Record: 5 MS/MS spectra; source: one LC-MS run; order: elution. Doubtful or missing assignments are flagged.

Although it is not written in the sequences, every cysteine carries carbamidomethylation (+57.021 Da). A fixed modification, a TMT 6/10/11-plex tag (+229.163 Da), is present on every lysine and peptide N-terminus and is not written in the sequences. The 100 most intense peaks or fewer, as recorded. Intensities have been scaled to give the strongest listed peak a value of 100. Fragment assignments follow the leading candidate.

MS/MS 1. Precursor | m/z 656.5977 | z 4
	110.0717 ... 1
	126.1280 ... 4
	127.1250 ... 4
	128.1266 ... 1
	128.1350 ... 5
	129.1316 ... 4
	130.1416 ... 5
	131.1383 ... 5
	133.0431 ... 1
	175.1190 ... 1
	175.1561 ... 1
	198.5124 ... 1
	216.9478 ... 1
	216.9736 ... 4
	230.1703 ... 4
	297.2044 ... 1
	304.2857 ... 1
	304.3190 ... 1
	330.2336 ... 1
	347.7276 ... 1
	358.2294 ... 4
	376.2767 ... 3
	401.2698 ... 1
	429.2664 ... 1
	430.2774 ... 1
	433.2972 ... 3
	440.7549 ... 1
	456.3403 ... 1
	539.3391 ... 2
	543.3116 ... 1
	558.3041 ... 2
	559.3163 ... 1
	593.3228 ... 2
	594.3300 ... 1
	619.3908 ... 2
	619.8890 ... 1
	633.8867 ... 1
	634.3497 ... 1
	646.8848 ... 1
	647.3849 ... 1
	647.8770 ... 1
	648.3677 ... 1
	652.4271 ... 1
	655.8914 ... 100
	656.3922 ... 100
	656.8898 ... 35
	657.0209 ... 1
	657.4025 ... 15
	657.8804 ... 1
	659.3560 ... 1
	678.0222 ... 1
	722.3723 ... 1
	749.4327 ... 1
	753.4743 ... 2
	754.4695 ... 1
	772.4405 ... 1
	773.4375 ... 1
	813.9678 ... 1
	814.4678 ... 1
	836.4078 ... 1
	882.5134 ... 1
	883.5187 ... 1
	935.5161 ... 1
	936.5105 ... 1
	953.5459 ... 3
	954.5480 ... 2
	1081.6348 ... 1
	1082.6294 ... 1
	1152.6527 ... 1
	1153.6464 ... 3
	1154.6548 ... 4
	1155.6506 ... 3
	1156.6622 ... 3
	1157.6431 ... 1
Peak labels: none
Proposed peptides: unassigned

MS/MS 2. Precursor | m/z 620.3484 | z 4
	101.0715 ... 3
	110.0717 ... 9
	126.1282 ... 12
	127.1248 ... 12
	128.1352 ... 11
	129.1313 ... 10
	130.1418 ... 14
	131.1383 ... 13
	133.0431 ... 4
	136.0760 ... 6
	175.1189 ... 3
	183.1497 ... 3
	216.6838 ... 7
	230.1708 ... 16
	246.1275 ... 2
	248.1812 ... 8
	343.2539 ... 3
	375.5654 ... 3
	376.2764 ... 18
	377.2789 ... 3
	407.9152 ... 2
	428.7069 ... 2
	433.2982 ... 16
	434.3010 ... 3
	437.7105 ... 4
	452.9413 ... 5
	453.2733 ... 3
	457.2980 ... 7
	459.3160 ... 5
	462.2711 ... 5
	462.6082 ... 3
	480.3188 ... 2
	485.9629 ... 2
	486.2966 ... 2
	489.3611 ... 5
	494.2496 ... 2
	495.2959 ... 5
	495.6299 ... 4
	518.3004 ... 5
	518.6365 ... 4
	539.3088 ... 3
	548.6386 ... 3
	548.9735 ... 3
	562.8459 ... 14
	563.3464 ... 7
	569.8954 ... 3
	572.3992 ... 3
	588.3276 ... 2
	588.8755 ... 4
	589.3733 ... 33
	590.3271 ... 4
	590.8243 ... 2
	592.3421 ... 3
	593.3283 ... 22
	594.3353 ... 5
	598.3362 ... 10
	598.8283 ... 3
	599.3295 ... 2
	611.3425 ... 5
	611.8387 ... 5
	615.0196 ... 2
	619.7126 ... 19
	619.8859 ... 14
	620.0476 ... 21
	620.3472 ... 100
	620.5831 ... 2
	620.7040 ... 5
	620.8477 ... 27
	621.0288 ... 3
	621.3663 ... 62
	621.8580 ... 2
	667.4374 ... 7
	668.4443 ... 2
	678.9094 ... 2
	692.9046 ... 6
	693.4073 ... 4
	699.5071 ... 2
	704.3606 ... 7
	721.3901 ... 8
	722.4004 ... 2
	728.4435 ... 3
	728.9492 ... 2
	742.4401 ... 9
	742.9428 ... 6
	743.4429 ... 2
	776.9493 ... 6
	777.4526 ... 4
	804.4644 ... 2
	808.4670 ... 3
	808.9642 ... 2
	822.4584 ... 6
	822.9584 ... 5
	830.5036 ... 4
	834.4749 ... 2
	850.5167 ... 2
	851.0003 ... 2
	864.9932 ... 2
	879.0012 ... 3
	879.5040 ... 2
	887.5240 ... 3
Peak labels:
376.2764,y1 +K
433.2982,y2 +G
593.3283,y3 +C
721.3901,y4 +Q
834.4749,y5 +L
343.2539,b1 +I
480.3188,b2 +H
562.8459,b6++
375.5654,b6+++
407.9152,b7+++ +P
692.9046,b8++ +Y
462.2711,b8+++
742.4401,b9++ +V
495.2959,b9+++
822.4584,b10++ +C
548.6386,b10+++
879.0012,b11++ +L
704.3606,y4-NH3
101.0715,Imm-Q
110.0717,Imm-H
133.0431,Imm-C(cam)
136.0760,Imm-Y
230.1708,whole tag
126.1282,reporter
127.1248,reporter
128.1352,reporter
129.1313,reporter
130.1418,reporter
131.1383,reporter
377.2789,y1 isotope
434.3010,y2 isotope
462.6082,b8+++ isotope
495.6299,b9+++ isotope
548.9735,b10+++ isotope
563.3464,b6++ isotope
594.3353,y3 isotope
693.4073,b8++ isotope
742.9428,b9++ isotope
743.4429,b9++ 2nd isotope
822.9584,b10++ isotope
879.5040,b11++ isotope
Proposed peptides: {"IHTGEKPYVCLQCGK via the M+1 peak": "99%"}

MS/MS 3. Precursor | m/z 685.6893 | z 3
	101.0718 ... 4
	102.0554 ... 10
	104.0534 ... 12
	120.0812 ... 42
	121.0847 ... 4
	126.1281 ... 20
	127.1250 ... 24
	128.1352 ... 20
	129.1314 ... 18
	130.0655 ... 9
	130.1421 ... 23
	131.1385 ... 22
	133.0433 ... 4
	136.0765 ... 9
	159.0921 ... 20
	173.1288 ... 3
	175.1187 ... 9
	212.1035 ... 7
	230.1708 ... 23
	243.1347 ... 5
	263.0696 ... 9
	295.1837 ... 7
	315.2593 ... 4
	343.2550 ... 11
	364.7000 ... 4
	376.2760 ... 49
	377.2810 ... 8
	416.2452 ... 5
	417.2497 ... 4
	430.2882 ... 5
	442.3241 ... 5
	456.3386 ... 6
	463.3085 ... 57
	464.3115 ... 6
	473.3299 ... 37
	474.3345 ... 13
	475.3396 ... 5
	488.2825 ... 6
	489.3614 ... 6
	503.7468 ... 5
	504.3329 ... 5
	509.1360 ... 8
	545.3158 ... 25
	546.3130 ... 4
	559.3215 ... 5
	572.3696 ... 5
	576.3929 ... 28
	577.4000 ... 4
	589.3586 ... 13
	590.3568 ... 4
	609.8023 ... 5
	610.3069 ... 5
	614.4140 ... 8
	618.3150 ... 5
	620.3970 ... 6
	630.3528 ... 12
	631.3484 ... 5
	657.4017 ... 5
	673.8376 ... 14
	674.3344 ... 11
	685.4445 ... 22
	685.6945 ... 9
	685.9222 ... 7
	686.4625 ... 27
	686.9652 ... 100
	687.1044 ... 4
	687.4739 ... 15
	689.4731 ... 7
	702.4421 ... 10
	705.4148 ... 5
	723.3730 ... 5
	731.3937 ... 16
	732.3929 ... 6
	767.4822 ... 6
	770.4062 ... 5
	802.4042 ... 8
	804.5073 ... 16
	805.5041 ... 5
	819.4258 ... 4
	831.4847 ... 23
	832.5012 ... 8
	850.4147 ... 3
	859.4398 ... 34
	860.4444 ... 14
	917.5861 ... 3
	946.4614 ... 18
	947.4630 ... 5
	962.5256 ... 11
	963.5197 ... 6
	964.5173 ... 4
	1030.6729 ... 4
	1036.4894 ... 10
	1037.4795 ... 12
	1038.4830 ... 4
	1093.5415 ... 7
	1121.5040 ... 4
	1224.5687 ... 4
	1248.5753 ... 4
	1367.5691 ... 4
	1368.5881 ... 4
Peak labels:
175.1187,y1 +R
488.2825,y4 +ALE
559.3215,y5 +A
630.3528,y6 +A
802.4042,y8 +GD
946.4614,y10 +SG
1093.5415,y11 +F
1224.5687,y12 +M
442.3241,b2 +VL
589.3586,b3 +M[+15.9949]
702.4421,b4 +L
831.4847,b5 +E
962.5256,b6 +M
767.4822,b5-CH4SO
102.0554,Imm-E
104.0534,Imm-M
120.0812,Imm-F
230.1708,whole tag
126.1281,reporter
127.1250,reporter
128.1352,reporter
129.1314,reporter
130.1421,reporter
131.1385,reporter
121.0847,Imm-F isotope
590.3568,b3 isotope
947.4630,y10 isotope
Proposed peptides: {"VLM[+15.9949]LEMFSGGDAAALER": "99%"}

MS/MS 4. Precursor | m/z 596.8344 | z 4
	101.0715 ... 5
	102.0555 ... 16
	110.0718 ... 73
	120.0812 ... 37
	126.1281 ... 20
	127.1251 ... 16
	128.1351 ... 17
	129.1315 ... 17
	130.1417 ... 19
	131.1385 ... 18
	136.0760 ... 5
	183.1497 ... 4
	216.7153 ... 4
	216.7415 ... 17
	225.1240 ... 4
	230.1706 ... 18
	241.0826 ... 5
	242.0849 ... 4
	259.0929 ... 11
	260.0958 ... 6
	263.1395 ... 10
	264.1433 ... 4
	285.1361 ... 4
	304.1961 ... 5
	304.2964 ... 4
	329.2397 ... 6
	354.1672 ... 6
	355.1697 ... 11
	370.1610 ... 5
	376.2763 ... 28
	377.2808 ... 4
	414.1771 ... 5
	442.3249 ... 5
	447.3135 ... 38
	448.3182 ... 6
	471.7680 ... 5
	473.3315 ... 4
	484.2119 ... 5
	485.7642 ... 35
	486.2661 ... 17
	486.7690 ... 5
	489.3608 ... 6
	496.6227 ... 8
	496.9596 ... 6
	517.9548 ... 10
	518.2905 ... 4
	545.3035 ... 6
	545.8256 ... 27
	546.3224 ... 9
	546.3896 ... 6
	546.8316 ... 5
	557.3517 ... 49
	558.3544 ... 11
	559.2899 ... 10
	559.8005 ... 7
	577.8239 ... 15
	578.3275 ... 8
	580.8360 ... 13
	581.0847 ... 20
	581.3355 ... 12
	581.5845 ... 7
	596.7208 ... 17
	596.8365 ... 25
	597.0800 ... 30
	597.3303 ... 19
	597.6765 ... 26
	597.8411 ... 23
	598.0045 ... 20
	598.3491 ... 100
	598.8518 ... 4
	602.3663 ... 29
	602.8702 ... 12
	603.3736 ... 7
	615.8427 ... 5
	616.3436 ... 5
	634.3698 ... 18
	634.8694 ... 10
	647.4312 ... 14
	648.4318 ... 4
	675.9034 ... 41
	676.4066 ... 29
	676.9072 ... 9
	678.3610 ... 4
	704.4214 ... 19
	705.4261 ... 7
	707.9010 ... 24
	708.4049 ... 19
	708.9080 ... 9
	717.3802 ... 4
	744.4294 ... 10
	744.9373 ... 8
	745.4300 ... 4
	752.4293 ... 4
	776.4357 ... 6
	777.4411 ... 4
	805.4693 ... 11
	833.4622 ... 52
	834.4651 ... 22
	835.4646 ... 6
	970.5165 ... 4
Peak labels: none
Proposed peptides: unknown

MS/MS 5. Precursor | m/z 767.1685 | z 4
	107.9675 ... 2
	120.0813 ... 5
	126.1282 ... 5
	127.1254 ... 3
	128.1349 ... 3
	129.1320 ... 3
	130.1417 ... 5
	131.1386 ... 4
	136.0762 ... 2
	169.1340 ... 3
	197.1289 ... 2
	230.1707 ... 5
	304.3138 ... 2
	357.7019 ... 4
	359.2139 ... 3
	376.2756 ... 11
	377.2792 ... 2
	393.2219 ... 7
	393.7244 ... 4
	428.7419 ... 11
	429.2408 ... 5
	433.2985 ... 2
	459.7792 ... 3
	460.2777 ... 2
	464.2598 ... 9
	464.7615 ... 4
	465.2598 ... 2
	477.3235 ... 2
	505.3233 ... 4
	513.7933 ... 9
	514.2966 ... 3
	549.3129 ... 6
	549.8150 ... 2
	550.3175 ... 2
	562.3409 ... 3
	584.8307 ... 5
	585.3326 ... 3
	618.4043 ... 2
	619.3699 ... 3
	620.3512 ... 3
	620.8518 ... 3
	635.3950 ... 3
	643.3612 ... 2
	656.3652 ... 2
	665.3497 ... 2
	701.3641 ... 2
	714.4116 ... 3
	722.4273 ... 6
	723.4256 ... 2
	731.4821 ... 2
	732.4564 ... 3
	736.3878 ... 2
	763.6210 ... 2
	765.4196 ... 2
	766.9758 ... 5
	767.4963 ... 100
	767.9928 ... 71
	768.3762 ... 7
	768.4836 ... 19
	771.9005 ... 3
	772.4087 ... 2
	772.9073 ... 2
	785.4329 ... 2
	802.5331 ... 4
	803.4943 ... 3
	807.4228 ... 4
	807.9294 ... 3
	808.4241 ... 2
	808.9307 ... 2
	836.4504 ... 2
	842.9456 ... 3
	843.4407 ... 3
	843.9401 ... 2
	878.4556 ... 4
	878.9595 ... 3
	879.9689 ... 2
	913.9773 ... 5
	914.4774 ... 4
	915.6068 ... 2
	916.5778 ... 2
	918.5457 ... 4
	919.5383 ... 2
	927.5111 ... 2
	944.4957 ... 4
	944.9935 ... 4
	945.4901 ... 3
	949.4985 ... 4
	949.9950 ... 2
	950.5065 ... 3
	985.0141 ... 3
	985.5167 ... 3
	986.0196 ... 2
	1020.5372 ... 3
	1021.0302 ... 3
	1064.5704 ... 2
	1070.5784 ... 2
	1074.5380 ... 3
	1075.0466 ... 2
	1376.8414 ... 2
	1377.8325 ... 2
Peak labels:
376.2756,y1 +K
477.3235,y2 +T
635.3950,y4 +GT
722.4273,y5 +S
918.5457,y7 +PV
459.7792,y7++
665.3497,y10++ +E[+21.9819]PY
736.3878,y12++ +AA
771.9005,y13++ +A
807.4228,y14++ +A
842.9456,y15++ +A
878.4556,y16++ +A
913.9773,y17++ +A
949.4985,y18++ +A
985.0141,y19++ +A
1020.5372,y20++ +A
359.2139,b1 +E
643.3612,b5
785.4329,b7 +AA
927.5111,b9 +AA
803.4943,y6-H2O
1064.5704,y8-NH3
136.0762,Imm-Y
230.1707,whole tag
126.1282,reporter
127.1254,reporter
128.1349,reporter
129.1320,reporter
130.1417,reporter
131.1386,reporter
377.2792,y1 isotope
460.2777,y7++ isotope
723.4256,y5 isotope
772.4087,y13++ isotope
772.9073,y13++ 2nd isotope
807.9294,y14++ isotope
808.4241,y14++ 2nd isotope
808.9307,y14++ 3rd isotope
843.4407,y15++ isotope
843.9401,y15++ 2nd isotope
878.9595,y16++ isotope
914.4774,y17++ isotope
949.9950,y18++ isotope
985.5167,y19++ isotope
986.0196,y19++ 2nd isotope
1021.0302,y20++ isotope
Proposed peptides: {"EAAAAAAAAVAAAAAAAAAAEPYPVSGTTK + a sodium ion in place of a proton (+21.982 Da) (site open)": "90%"}

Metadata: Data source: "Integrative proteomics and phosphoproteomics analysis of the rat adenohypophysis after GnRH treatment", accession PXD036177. The sample was prepared from Rattus norvegicus. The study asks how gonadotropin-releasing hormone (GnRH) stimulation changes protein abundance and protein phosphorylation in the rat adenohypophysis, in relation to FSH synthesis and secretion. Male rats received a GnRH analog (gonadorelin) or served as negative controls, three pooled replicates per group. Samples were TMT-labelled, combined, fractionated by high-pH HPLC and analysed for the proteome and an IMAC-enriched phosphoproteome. Recorded for this sample: material: adenohypophysis; multiplexed conditions: negative control and GnRH (gonadorelin) treated. Digestion enzyme: trypsin. MS2 spectra: HCD, acquired on Q Exactive HF.